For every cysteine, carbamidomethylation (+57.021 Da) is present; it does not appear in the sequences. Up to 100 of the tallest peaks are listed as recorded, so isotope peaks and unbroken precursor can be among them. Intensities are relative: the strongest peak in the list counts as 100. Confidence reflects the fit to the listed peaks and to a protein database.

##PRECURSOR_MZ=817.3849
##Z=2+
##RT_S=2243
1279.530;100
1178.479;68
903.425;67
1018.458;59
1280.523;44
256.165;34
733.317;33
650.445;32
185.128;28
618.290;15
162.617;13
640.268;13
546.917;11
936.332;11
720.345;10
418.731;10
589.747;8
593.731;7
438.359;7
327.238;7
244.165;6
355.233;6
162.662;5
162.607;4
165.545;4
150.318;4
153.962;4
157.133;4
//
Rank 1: LAAVTCN(deam)GIDNNNTR
Estimated confidence: 99%
Competing matches: nothing close
Formula: C64H108N22O26S
Theoretical neutral mass: 1632.7526 Da
Precursor mass error: +1.6 ppm
Intensity explained: 79%
Source protein: Septin (LOC113115698, A0A6P6R134)
Position in protein: 294-308
Precursor neutral mass: 1632.755 Da
Order not shown by the fragments: L1-A2, G8-I9, N11-R15
Peak annotations: 157.133 (a2); 185.128 (b2); 256.165 (b3); 327.238 (a4); 355.233 (b4); 589.747 (y10^2); 618.290 (y5); 640.268 (y11^2); 733.317 (y6); 903.425 (y8); 1018.458 (y9); 1178.479 (y10); 1279.530 (y11); 1280.523 (y11 isotope)

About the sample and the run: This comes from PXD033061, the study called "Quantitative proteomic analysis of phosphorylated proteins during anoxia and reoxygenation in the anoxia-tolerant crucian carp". Species sampled: Carassius carassius. Recorded for this sample: material: brain; extract: phosphopeptides (TiO2 enrichment). Peptides were produced with trypsin as the protease. Instrument used: Q Exactive.